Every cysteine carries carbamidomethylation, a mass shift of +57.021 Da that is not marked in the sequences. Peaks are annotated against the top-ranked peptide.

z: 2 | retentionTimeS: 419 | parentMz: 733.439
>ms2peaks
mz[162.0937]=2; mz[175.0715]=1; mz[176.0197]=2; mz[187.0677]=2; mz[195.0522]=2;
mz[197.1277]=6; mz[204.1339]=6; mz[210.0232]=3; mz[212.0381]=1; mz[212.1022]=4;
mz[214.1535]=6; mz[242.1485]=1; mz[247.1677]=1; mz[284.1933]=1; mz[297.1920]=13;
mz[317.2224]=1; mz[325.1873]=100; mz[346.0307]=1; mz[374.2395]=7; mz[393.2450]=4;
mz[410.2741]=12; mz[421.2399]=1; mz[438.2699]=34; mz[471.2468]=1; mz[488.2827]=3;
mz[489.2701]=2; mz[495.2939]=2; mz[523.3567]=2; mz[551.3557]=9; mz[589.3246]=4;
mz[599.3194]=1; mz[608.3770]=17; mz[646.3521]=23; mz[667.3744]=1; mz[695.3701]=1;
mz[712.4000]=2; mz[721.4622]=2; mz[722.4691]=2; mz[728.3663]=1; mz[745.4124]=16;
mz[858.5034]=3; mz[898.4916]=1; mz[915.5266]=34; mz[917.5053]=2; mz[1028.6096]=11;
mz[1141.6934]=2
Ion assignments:
b3 325.1873
y10 915.5266
b4 438.2699
y7 646.3521
b6 608.3770
a3 297.1920
a4 410.2741
y11 1028.6096
b5 551.3557
y4 374.2395
internal QI-CO 214.1535
b2 197.1277
y2 204.1339
y6 589.3246
y9 858.5034
y5 488.2827
a5 523.3567
y12 1141.6934
b7 721.4622
internal QI 242.1485
b4-NH3 421.2399
y10-NH3 898.4916
Match: [Delta:H(2)C(2)]-LGQILGLVGTNGIGK
Estimated confidence: highly likely, 90%
Monoisotopic mass: 1464.8664 Da; Bond coverage: 11 of 14; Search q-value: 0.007; Neutral mass: 1464.863 Da; Residues whose order the peaks leave open: L1-G2, G12-I13, G14-K15

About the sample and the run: The sample was taken from Plasmodium falciparum 3D7. The sample: strain: 3D7. Proteolytic enzyme: trypsin. The experiment used impact II as its mass spectrometer.